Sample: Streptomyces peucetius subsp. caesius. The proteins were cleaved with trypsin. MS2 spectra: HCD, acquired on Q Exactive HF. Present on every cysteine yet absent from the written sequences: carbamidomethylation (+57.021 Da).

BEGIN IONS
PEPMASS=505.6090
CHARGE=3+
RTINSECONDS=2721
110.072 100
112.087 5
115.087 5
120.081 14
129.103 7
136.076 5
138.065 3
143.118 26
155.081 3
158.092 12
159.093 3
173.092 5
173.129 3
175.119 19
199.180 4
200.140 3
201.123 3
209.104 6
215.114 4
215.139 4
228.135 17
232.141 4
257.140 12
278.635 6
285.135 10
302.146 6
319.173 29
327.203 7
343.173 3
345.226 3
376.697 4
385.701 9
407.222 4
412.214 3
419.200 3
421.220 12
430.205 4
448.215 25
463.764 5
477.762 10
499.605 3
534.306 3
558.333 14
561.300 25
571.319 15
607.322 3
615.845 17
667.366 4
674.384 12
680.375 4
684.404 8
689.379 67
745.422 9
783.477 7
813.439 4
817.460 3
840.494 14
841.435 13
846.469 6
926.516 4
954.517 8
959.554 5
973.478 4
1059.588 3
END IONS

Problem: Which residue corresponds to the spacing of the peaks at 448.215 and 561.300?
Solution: Gap: 113.085 | Match: leucine or isoleucine (L/I) | Residue mass: 113.084

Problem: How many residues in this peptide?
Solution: 13 amino acid residues.

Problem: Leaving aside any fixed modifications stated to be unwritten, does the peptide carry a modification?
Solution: Modifications to report: none.

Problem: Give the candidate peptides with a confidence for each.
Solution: HFDRLTALLESGR
Match probability: 0.99
Not ruled out: none close

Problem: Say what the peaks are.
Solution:
m/z 110.072: imm(H)
m/z 112.087: imm(R-NH3)
m/z 120.081: imm(F)
m/z 155.081: int TA-H2O
m/z 158.092: y1-NH3+
m/z 173.092: int TA
m/z 175.119: y1+
m/z 215.114: y2-NH3+
m/z 215.139: int LT
m/z 232.141: y2+
m/z 257.140: a2+
m/z 278.635: b4++
m/z 285.135: b2+
m/z 302.146: y3-NH3+
m/z 319.173: y3+
m/z 376.697: b6-H2O++
m/z 385.701: b6++
m/z 412.214: b7-H2O++
m/z 421.220: b7++
m/z 430.205: y4-H2O+
m/z 448.215: y4+
m/z 477.762: b8++
m/z 499.605: parent-H2O+++
m/z 534.306: b9++
m/z 558.333: y10++
m/z 561.300: y5+
m/z 615.845: y11++
m/z 674.384: y6+
m/z 680.375: y12-H2O++
m/z 689.379: y12++
m/z 745.422: y7+
m/z 813.439: a7+
m/z 841.435: b7+
m/z 846.469: y8+
m/z 926.516: a8+
m/z 954.517: b8+
m/z 959.554: y9+

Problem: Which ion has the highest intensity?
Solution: The m/z 110.072 peak is imm(H), meaning the immonium ion of histidine.

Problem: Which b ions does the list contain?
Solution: b2, b4, b6, b7, b8 and b9.

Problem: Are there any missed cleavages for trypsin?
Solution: The number of missed sites is 1: after R4.

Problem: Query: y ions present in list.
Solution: y1, y2, y3, y4, y5, y6, y7, y8, y9, y10, y11 and y12.